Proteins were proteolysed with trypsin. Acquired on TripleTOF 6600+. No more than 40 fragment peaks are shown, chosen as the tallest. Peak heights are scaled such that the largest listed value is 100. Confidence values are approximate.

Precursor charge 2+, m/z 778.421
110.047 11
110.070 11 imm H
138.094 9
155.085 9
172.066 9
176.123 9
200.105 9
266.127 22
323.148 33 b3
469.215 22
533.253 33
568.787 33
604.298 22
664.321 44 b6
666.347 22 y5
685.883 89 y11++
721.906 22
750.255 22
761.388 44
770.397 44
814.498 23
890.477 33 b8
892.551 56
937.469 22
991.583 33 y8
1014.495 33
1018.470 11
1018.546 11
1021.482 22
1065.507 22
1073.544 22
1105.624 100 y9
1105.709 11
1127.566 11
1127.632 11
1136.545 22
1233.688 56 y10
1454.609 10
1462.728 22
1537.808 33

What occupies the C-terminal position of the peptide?
Arginine (R).

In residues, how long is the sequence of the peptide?
13 residues in total.

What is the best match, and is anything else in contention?
1) NAHQNVILSEFKR 99%

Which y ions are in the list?
y5, y8, y9, y10 and y11.